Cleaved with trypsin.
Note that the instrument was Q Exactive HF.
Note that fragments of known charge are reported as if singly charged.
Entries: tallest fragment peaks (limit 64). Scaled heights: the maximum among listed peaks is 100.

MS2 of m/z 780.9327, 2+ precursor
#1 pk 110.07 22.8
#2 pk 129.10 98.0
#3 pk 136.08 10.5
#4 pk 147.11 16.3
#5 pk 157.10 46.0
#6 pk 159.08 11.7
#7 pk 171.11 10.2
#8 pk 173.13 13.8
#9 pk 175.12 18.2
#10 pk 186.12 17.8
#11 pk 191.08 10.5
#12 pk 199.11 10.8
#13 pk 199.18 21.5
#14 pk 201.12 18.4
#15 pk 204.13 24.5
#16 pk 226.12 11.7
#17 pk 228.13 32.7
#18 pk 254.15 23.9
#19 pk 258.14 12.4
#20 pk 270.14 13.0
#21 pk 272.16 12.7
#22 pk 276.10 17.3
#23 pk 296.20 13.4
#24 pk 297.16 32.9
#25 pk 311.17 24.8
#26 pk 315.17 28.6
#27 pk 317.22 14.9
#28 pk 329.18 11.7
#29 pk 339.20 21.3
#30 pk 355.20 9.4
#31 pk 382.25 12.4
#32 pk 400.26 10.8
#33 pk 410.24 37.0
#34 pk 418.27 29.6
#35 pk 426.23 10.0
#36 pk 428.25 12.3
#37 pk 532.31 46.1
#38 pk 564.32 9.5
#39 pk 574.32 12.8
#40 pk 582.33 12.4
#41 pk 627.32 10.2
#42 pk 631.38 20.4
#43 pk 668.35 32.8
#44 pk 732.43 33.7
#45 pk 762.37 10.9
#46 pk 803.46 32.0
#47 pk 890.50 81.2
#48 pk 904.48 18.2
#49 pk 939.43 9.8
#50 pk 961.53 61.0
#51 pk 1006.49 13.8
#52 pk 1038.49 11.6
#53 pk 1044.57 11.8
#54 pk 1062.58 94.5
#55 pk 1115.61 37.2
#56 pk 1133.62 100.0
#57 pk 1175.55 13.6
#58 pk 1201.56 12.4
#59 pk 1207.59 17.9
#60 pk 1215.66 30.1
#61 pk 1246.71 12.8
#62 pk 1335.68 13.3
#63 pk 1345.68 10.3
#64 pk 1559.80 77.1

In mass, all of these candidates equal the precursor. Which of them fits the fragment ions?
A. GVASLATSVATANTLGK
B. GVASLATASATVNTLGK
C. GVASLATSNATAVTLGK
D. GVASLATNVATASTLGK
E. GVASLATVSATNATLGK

B

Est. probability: 99%
Explained peaks: 129.10: a2 | 147.11: y1 | 157.10: b2 | 159.08: internal AS | 171.11: internal VA | 173.13: internal SL-28 | 186.12: y2-18 | 201.12: internal SL | 204.13: y2 | 228.13: b3 | 254.15: internal ASL-18 | 258.14: internal VAS | 272.16: internal ASL | 297.16: b4-18 | 311.17: internal NTL-18 | 315.17: b4 | 317.22: y3 | 329.18: internal NTL | 410.24: b5-18 | 418.27: y4 | 428.25: b5 | 532.31: y5 | 582.33: b7-18 | 631.38: y6 | 732.43: y7 | 803.46: y8 | 890.50: y9 | 961.53: y10 | 1044.57: y11-18 | 1062.58: y11 | 1115.61: y12-18 | 1133.62: y12 | 1246.71: y13